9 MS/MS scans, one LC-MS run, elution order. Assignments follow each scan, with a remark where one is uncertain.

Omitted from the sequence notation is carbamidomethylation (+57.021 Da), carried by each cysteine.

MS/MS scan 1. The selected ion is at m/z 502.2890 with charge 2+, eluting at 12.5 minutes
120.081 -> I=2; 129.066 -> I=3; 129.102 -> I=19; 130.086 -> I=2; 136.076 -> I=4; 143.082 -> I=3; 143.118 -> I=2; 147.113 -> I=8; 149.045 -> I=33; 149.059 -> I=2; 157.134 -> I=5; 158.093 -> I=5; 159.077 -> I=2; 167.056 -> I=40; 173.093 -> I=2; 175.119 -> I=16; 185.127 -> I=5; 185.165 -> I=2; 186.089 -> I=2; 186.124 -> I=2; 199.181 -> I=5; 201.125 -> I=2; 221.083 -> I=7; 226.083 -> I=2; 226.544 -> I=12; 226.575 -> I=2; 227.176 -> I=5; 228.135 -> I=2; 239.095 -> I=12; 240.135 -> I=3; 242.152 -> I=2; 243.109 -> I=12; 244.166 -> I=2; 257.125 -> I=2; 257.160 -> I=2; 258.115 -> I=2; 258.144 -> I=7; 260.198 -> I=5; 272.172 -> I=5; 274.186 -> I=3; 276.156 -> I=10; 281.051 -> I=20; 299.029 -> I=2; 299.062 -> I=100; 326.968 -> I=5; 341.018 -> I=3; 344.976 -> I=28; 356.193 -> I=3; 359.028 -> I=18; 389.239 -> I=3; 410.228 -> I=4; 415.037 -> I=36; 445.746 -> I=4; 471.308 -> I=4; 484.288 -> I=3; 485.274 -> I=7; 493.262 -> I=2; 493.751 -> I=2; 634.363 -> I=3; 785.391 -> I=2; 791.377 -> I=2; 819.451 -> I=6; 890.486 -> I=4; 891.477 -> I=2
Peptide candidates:
- IAGQYAKPR	45%
- LAGQYAKPR	45%
- other	10%
The sequence fits with Ile and with Leu.
Peak assignments (best match): 175.119 [y1], 819.451 [y7], 185.127 [b2], 272.172 [y2], 157.134 [a2], 158.093 [y1-NH3], 890.486 [y8], 136.076 [Y immonium], 445.746 [y8++], 471.308 [y4], 410.228 [y7++], 634.363 [y5], 242.152 [b3]

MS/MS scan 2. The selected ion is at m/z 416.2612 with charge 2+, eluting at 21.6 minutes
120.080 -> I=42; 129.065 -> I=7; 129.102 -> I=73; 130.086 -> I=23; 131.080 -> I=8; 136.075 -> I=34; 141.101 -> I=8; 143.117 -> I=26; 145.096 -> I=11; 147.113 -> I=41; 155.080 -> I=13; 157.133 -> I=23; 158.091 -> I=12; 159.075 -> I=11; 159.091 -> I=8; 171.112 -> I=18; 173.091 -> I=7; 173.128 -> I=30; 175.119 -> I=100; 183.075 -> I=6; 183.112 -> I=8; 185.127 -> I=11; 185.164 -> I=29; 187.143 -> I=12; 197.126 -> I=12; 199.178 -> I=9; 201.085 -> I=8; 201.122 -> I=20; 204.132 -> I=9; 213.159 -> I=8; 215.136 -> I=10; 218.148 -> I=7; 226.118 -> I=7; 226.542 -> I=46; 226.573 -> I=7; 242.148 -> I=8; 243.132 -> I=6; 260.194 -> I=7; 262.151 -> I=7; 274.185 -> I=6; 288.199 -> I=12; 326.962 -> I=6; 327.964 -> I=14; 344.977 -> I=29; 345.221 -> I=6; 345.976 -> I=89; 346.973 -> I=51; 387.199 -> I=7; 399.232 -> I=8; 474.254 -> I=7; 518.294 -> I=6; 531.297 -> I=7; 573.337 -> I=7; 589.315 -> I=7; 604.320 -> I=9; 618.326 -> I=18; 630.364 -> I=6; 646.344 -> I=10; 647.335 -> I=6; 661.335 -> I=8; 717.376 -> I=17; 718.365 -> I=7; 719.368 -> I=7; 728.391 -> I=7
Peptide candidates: no confident match

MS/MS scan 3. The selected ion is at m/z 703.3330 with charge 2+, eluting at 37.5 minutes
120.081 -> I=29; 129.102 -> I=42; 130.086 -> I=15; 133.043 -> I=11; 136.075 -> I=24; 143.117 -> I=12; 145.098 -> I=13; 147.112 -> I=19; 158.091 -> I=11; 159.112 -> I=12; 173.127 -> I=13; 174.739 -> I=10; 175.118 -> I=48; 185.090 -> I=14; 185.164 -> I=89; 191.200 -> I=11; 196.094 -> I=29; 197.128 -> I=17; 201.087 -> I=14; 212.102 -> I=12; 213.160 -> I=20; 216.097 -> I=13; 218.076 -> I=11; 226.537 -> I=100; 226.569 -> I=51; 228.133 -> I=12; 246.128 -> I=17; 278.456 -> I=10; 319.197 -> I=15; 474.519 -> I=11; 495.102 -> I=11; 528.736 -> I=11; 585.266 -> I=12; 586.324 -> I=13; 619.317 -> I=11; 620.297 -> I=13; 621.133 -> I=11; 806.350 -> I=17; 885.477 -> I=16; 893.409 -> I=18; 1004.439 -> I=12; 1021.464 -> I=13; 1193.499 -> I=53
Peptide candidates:
- LVGDQSGEWDATK	95%
Peak assignments: 185.164 [a2], 1193.499 [y11], 129.102 [y1-H2O], 213.160 [b2], 147.112 [y1], 893.409 [y8], 319.197 [y3], 130.086 [y1-NH3], 620.297 [y5], 1021.464 [y9], 1004.439 [y9-NH3]

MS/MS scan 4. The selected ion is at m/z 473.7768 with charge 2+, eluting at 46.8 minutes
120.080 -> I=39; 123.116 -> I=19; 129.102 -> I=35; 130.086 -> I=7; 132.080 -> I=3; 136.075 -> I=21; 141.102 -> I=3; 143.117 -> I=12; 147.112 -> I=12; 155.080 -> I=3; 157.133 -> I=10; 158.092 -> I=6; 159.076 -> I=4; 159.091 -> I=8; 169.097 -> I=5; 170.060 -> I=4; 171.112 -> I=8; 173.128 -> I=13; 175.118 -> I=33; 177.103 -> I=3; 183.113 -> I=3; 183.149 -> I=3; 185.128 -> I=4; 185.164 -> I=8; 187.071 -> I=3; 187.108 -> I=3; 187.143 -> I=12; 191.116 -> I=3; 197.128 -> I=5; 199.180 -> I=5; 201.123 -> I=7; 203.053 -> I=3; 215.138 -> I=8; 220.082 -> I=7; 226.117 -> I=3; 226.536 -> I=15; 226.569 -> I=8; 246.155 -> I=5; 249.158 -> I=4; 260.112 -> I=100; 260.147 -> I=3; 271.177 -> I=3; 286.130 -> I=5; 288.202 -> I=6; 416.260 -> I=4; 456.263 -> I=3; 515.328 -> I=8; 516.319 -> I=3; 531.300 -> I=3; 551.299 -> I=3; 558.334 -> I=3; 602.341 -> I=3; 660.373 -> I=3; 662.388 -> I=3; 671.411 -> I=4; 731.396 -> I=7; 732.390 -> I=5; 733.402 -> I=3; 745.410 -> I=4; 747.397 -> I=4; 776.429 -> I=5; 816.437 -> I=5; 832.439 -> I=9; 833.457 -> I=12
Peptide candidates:
- LGGFGVAVAR	95%
Peak assignments: 120.080 [F immonium], 175.118 [y1], 833.457 [y9], 143.117 [a2], 171.112 [b2], 515.328 [y5], 158.092 [y1-NH3], 246.155 [y2], 816.437 [y9-NH3], 416.260 [y4]

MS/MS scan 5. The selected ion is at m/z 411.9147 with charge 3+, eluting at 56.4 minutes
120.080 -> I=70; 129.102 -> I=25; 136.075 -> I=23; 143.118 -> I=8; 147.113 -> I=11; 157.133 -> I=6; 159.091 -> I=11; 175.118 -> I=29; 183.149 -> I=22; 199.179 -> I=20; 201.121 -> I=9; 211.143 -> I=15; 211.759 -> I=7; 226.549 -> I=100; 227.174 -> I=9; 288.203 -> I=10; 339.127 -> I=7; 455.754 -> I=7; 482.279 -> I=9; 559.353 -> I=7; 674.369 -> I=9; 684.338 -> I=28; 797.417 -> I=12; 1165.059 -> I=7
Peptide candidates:
- LPLILSDGHLR	98%
Peak assignments: 175.118 [y1], 684.338 [y6], 183.149 [a2], 211.143 [b2], 797.417 [y7], 288.203 [y2], 482.279 [y4], 455.754 [y8++]

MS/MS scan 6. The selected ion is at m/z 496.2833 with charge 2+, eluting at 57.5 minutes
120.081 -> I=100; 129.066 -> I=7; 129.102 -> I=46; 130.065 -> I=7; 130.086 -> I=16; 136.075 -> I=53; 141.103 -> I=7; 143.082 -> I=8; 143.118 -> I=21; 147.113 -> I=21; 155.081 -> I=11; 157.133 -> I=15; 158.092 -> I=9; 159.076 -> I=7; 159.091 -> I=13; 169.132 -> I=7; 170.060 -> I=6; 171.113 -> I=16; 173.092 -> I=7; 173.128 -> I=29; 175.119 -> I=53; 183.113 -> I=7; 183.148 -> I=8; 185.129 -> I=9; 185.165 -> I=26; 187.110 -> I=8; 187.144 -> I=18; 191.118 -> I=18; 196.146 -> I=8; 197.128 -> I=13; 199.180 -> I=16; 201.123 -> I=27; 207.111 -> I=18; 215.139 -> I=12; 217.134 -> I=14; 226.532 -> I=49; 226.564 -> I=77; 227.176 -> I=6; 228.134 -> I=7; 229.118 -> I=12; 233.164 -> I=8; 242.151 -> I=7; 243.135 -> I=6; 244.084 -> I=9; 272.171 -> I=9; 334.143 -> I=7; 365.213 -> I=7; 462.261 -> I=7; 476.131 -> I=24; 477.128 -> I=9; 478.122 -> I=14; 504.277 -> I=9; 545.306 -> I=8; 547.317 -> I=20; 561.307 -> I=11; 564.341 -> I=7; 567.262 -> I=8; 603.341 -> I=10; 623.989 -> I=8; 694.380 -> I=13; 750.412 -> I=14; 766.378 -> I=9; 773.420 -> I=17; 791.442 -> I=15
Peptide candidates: no confident match

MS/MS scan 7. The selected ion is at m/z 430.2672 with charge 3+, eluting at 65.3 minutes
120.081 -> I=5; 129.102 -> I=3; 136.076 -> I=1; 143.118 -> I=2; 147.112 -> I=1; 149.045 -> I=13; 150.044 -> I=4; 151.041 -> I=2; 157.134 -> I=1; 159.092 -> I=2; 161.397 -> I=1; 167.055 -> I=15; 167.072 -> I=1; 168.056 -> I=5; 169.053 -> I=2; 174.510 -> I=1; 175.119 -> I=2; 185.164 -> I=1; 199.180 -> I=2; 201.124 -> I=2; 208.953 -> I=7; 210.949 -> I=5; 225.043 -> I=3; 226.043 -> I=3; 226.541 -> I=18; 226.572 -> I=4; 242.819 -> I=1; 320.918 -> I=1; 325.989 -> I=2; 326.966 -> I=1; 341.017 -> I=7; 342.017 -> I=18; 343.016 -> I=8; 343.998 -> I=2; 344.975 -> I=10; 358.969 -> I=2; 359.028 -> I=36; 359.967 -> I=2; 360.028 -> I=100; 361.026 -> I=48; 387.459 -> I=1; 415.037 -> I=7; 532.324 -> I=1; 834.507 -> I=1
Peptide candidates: no reliable match

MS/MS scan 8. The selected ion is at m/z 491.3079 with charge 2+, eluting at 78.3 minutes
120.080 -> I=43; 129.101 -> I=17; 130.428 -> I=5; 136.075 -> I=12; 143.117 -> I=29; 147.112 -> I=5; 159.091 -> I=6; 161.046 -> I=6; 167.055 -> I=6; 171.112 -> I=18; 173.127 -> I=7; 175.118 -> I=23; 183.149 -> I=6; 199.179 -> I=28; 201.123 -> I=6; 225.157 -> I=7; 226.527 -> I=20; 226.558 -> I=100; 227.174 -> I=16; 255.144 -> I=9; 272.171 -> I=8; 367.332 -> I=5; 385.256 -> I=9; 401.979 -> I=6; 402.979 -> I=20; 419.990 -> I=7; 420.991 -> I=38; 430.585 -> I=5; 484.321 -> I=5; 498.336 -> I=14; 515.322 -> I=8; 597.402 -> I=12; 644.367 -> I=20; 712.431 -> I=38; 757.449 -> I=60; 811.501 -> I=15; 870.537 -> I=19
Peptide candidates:
- GLVDVLIPR	50%
- GLVDVIIPR	50%
The sequence fits with Ile and with Leu.
Peak assignments (best match): 712.431 [y6], 143.117 [a2], 175.118 [y1], 171.112 [b2], 811.501 [y7], 498.336 [y4], 597.402 [y5], 385.256 [y3], 255.144 [y2-NH3], 272.171 [y2]

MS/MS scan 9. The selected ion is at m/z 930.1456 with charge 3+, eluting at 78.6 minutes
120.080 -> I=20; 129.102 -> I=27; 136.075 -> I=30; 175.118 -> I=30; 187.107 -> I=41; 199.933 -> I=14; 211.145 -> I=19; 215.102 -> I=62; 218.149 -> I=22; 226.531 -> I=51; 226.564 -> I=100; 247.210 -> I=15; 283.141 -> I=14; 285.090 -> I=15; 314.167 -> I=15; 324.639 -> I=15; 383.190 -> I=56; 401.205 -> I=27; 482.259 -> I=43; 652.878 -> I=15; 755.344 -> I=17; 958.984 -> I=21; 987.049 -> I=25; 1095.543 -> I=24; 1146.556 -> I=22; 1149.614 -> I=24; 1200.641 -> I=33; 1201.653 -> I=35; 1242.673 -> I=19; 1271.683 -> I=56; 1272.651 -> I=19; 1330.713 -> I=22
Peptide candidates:
- DVVSVVADSGDTTSAIAPTEADKLIDAK	90%
Peak assignments: 215.102 [b2], 383.190 [b4-H2O], 1271.683 [y12], 482.259 [b5-H2O], 187.107 [a2], 1201.653 [y11 isotope], 1200.641 [y11], 401.205 [b4], 129.102 [y1-H2O], 1095.543 [y22++], 218.149 [y2], 958.984 [y19++], 314.167 [b3]

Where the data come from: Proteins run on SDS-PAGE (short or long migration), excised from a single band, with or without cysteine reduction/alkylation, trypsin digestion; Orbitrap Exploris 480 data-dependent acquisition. Sample conditions: material: tomb wall material. Enzymatic digestion was performed using trypsin. Instrument: Orbitrap Exploris 480, HCD.